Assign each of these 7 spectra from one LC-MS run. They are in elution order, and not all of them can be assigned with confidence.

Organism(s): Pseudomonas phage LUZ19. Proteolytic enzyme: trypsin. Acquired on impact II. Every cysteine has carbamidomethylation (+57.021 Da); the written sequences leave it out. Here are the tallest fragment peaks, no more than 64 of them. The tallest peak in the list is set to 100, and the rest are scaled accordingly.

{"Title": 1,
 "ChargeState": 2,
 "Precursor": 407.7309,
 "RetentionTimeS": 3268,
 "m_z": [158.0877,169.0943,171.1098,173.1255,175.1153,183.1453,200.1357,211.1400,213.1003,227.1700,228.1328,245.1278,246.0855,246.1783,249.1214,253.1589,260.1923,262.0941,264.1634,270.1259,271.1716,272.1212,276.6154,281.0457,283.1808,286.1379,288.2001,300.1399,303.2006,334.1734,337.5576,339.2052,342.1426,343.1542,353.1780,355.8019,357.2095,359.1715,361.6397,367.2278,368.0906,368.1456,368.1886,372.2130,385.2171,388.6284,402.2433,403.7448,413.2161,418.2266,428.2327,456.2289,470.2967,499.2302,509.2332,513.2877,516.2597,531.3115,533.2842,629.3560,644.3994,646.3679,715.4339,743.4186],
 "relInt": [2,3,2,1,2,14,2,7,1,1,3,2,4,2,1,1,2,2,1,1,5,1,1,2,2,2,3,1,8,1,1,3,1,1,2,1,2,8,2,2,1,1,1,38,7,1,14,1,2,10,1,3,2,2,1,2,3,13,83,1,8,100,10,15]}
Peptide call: APLMNIR, 99%
Fragment assignments: 646.3679 y5, 533.2842 y4, 372.2130 y6^2, 743.4186 y6, 402.2433 y3, 359.1715 int(LMN), 385.2171 y3-NH3, 271.1716 y2-NH3, 169.0943 b2, 516.2597 y4-NH3, 228.1328 int(NI), 288.2001 y2, 245.1278 int(LM), 175.1153 y1, 413.2161 b4

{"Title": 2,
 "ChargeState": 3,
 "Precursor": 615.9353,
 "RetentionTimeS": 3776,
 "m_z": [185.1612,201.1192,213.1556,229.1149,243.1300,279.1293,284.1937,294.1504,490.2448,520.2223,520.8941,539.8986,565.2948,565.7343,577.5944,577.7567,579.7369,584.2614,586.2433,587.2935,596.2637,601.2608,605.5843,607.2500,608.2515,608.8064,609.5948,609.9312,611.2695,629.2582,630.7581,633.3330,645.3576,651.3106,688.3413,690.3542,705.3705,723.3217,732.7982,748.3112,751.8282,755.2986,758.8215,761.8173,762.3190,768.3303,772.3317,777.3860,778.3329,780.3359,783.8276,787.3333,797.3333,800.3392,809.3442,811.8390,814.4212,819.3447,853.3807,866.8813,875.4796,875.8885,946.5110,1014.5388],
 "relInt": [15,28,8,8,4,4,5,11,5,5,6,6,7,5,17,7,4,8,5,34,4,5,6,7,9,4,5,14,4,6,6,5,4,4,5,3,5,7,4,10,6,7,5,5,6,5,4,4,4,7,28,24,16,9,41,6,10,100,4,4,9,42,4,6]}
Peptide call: not identified

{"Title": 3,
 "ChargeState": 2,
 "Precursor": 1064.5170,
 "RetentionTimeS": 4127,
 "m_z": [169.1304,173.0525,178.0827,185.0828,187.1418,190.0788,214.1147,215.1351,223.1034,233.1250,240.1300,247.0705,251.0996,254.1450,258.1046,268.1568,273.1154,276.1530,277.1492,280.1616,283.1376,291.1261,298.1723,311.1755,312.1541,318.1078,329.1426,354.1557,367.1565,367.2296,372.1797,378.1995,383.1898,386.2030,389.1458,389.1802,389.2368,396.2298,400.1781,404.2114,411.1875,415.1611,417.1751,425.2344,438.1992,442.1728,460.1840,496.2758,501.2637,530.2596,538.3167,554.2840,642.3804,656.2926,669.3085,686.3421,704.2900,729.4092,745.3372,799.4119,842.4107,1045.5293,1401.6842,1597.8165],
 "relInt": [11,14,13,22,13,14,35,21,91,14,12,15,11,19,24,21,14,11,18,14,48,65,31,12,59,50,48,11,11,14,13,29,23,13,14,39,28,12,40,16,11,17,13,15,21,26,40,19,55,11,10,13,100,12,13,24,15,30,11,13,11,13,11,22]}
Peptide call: AAAMDAPVD[-18.0106]LEDAFSPGVLEK, 20% or AAAMDAPVDLED[-18.0106]AFSPGVLEK, 15%
Fragment assignments (best match): 642.3804 y6, 318.1078 int(AMD), 460.1840 b5, 389.1802 int(FSPG), 214.1147 b3, 729.4092 y7, 389.2368 y3, 442.1728 b5-H2O, 383.1898 int(DAPV), 1597.8165 y15, 496.2758 int(PGVLE), 415.1611 int(MDAP), 367.2296 int(PGVL), 389.1458 int(AAMD), 799.4119 y15^2, 1045.5293 y10-NH3, 1401.6842 y13, 276.1530 y2

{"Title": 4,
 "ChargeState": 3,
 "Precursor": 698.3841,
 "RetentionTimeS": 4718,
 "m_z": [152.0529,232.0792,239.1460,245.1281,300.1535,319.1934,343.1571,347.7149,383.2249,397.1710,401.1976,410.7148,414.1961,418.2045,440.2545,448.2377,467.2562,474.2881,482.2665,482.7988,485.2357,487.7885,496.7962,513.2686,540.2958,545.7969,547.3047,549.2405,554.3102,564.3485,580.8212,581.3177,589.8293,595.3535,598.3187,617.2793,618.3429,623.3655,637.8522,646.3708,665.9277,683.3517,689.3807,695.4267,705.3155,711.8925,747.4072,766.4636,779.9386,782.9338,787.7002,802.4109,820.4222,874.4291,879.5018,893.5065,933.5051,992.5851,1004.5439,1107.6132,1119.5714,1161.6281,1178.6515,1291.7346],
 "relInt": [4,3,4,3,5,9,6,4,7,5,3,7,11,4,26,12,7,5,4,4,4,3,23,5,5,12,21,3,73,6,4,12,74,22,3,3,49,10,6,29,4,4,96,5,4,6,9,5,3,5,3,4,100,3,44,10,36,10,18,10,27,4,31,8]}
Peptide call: VRPELVANLD[-18.0106]ALMAAVETAK, 50%
Fragment assignments: 820.4222 y8, 689.3807 y7, 618.3429 y6, 879.5018 b8, 933.5051 y9, 440.2545 b8^2, 496.7962 b9^2, 595.3535 b5, 547.3047 y5, 1004.5439 y10, 448.2377 y4, 992.5851 b9, 319.1934 y3, 467.2562 y9^2, 410.7148 y8^2, 300.1535 int(AVE), 347.7149 b6^2, 482.2665 b4, 580.8212 b11^2, 802.4109 y8-H2O, 487.7885 b9-H2O^2

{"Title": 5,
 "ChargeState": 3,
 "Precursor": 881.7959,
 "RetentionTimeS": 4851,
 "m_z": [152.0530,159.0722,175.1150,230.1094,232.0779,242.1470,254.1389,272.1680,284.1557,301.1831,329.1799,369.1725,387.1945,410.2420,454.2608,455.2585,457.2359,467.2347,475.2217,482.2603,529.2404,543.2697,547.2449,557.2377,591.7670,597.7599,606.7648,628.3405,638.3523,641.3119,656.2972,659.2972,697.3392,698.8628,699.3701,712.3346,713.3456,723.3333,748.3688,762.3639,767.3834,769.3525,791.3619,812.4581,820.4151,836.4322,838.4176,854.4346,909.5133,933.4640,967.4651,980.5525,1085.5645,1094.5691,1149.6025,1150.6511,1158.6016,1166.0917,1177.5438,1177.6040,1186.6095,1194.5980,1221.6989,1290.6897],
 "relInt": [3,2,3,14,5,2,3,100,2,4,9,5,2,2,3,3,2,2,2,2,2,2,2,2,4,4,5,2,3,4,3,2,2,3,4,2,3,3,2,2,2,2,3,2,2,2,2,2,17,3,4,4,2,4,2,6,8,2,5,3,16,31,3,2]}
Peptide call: unknown

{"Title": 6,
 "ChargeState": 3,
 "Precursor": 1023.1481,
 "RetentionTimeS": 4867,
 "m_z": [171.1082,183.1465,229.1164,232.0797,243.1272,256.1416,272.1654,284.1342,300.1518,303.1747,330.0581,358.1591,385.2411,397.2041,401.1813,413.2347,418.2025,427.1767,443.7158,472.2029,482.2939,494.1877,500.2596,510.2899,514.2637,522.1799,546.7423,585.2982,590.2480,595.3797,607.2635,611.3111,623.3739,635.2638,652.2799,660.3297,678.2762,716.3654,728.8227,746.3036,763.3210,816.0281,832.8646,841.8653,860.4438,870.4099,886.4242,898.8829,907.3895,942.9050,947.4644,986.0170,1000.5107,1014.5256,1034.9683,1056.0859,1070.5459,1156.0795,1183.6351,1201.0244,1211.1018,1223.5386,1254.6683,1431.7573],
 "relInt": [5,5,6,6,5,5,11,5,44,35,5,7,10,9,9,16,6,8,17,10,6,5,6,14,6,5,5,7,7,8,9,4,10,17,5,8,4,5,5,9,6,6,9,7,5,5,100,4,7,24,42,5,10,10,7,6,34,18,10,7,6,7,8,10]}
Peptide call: IGELPIPSMDETYPTMAIALPELEDQR plus a potassium ion in place of a proton (+37.956 Da), site not determined, 40%
Fragment assignments: 886.4242 y7, 300.1518 b3, 303.1747 y2, 1070.5459 y9, 443.7158 y7^2, 413.2347 b4, 510.2899 b5, 1183.6351 y10, 623.3739 b6, 385.2411 a4, 397.2041 int(GELP), 401.1813 y3-NH3, 595.3797 a6, 1254.6683 y11, 660.3297 y5, 358.1591 int(LED), 482.2939 a5, 500.2596 y8^2, 418.2025 y3

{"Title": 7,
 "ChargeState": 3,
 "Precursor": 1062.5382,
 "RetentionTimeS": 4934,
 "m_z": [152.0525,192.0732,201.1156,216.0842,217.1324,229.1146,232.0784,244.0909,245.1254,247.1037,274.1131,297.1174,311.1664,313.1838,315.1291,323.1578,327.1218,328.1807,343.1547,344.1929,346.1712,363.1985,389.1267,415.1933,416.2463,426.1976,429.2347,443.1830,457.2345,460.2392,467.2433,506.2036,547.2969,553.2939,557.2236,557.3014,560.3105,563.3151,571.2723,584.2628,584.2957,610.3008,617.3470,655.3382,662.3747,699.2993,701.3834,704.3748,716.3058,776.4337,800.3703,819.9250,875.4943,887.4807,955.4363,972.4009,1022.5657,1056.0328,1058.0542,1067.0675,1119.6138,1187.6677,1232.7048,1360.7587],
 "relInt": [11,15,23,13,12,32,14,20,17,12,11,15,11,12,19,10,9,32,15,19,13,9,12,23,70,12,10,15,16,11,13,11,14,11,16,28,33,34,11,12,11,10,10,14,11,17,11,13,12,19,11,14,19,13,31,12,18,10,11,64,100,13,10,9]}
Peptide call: DLVTGDDPAAATGDIVN[+0.9840]GAAGALPFVNVFPATK, 60% or DLVTGDDPAAATGDIVNGAAGALPFVNVFPATK at M+1, 25%
Fragment assignments (best match): 1119.6138 y10, 416.2463 y4, 563.3151 y5, 560.3105 y10^2, 229.1146 b2, 328.1807 b3, 955.4363 b10, 557.3014 int(PFVNV), 244.0909 int(N[+0.9840]GA), 875.4943 y8, 776.4337 y7, 315.1291 int(N[+0.9840]GAA), 344.1929 int(PFV), 1022.5657 y9, 887.4807 y18^2, 704.3748 int(PFVNVF), 716.3058 b7, 389.1267 int(TGDD), 313.1838 int(VNV), 662.3747 y6, 1232.7048 y11, 429.2347 b4, 1360.7587 y13